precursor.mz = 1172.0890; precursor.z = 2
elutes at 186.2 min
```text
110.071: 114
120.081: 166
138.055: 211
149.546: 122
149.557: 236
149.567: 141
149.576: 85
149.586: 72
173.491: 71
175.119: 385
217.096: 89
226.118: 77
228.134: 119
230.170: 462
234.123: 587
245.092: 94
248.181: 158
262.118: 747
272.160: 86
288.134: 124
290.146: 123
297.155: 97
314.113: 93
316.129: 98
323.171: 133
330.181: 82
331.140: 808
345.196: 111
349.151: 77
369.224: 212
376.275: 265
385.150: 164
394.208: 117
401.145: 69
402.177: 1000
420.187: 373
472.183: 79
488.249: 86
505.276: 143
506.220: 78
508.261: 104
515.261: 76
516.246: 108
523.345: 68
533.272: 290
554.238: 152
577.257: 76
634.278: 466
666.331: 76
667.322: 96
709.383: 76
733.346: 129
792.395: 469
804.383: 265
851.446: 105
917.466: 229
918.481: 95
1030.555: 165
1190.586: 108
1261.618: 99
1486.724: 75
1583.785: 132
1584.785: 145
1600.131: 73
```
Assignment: NFSAIINPPQAC(+57.02)ILAVGASEDR
How sure: 99%
Formula: C101H163N29O33S | Calculated monoisotopic mass: 2342.1689 Da | Mass error: -2.3 ppm | Explained intensity: 69% | Bonds covered: 17 of 21 | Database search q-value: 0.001 | Observed mass: 2342.163 Da | Order not shown by the fragments: N1-F2, I6-N7, P9-Q10, S19-E20
Annotation: 175.119 = y1; 290.146 = y2; 506.220 = y4; 577.257 = y5; 634.278 = y6; 733.346 = y7; 804.383 = y8; 917.466 = y9; 1030.555 = y10; 1190.586 = y11; 1261.618 = y12; 1486.724 = y14; 1583.785 = y15; 792.395 = y15^2; 262.118 = b2; 349.151 = b3; 420.187 = b4; 533.272 = b5; 245.092 = b2-17; 331.140 = b3-18; 402.177 = b4-18; 515.261 = b5-18; 516.246 = b5-17; 234.123 = a2; 505.276 = a5; 226.118 = int(PQ); 228.134 = int(IN); 272.160 = int(SAI); 297.155 = int(PQA); 323.171 = int(PPQ); 394.208 = int(PPQA); 554.238 = int(PPQAC(+57.02)); 667.322 = int(PPQAC(+57.02)I); 120.081 = immonium F; 1584.785 = y15 iso1

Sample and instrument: Taxon: Sus scrofa domesticus. Conditions of this sample: strain: Large White; material: myocardial tissue. Digestion was done with trypsin. MS/MS on Orbitrap Fusion, fragmentation by HCD.